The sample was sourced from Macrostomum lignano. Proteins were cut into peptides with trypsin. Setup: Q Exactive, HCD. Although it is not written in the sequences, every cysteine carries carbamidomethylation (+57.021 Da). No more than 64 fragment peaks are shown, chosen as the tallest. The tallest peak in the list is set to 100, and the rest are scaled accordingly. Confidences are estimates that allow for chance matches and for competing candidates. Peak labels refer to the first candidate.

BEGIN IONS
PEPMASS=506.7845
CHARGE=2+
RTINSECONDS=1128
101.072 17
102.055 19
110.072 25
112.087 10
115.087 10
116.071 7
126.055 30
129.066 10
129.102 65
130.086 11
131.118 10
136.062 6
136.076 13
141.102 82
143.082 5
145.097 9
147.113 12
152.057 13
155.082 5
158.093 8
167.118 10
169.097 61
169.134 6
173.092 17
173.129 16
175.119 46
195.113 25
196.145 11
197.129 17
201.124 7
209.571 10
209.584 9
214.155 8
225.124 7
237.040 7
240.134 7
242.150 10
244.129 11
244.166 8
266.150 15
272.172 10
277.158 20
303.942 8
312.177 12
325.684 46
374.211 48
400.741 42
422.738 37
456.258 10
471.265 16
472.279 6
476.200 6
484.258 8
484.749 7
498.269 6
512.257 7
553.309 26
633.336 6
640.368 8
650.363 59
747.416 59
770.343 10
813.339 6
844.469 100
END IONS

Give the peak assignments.
m/z 175.119: y1
m/z 456.258: y4
m/z 553.309: y5
m/z 277.158: y5(2+)
m/z 650.363: y6
m/z 325.684: y6(2+)
m/z 747.416: y7
m/z 374.211: y7(2+)
m/z 844.469: y8
m/z 422.738: y8(2+)
m/z 471.265: y9(2+)
m/z 169.097: b2
m/z 266.150: b3
m/z 158.093: y1-17
m/z 633.336: y6-17
m/z 141.102: a2
m/z 498.269: precursor-17(2+)
m/z 167.118: internal PP-28
m/z 195.113: internal PP
m/z 112.087: immonium R-17

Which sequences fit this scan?
#1 APPPPPPPSR, probability 99%

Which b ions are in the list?
b2 and b3.

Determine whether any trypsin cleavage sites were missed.
Zero missed sites.

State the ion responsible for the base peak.
Peak at m/z 844.469, assigned y8: the last 8 residues (PPPPPPSR), charge 1+.